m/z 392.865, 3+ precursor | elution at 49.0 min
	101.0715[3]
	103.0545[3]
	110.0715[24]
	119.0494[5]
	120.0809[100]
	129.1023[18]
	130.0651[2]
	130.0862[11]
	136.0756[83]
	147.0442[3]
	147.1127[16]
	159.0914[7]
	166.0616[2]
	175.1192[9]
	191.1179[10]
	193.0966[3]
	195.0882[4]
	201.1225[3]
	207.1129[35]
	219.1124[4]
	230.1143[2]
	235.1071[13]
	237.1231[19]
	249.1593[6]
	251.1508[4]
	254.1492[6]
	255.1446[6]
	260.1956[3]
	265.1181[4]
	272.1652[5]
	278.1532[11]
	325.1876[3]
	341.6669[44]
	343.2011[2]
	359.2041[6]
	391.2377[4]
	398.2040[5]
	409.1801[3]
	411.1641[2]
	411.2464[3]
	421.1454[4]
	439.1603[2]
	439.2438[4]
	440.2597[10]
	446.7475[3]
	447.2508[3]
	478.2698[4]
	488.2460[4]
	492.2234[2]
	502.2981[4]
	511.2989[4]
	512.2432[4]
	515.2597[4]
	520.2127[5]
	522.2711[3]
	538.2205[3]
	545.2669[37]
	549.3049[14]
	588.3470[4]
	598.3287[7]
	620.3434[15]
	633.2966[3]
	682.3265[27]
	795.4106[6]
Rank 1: FAYIHGESPR (confidence 99%)
Calculated monoisotopic mass: 1175.5724 Da
Explained intensity: 63%
Backbone bonds with an ion: 8 of 9
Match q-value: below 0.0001
Protein match: Eukaryotic translation initiation factor 3 subunit B (DPMN_035275, A0A9D4M701)
Location: 476-485
Observed mass: 1175.573 Da
Order not fixed by the main ion series: S8-P9
Assigned peaks:
175.1192 → y1 +R
359.2041 → y3 +SP
488.2460 → y4 +E
545.2669 → y5 +G
682.3265 → y6 +H
341.6669 → y6^2+
795.4106 → y7 +I
515.2597 → y9^2+ +AY
219.1124 → b2 +FA
255.1446 → y2-17
191.1179 → a2
195.0882 → int HG
207.1129 → int AY-28
235.1071 → int AY
251.1508 → int IH
411.1641 → int HGES
110.0715 → imm(H)
120.0809 → imm(F)
136.0756 → imm(Y)

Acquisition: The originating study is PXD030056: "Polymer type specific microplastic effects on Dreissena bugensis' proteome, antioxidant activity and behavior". In terms of species, the sample is from Dreissena rostriformis bugensis. Sample conditions: material: digestive gland. Digestion of the proteins employed trypsin. The instrument used was Q Exactive HF-X.